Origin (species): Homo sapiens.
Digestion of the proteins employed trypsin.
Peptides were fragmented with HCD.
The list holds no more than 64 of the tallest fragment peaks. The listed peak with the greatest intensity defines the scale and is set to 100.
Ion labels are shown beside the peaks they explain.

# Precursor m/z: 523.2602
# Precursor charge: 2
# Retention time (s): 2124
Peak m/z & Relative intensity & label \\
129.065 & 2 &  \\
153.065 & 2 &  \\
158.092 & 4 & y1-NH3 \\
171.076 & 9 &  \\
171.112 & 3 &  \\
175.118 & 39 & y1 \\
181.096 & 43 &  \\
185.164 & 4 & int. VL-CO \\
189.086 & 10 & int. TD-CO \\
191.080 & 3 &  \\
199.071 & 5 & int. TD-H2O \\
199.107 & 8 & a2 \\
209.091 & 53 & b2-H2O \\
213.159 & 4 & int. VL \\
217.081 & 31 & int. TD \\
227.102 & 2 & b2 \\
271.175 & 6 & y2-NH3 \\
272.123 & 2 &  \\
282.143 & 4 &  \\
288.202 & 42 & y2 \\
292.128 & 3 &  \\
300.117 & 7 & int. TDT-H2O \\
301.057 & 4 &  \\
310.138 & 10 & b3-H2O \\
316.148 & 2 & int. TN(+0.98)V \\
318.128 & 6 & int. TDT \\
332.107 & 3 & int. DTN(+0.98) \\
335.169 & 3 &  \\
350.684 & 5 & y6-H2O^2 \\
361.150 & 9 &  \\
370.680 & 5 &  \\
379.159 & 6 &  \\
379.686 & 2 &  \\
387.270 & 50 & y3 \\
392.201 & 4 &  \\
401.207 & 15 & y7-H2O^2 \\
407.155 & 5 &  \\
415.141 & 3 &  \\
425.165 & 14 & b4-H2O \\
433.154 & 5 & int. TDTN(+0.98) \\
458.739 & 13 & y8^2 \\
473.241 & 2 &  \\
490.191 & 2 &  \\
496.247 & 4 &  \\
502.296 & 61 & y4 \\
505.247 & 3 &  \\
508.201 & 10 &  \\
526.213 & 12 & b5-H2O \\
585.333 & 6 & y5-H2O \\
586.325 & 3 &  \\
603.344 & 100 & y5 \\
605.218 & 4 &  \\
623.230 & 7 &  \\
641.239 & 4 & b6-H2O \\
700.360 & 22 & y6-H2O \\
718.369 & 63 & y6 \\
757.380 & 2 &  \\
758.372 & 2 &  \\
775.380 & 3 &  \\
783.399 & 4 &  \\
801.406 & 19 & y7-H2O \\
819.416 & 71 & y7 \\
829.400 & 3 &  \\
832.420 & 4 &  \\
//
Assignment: EPTDTN(+0.98)VLR
Est. probability: 0.99
Backbone bonds with an ion: 8 of 8
Source protein: Tetratricopeptide repeat protein 9B (TTC9B, Q8N6N2)
Residues whose order the peaks leave open: none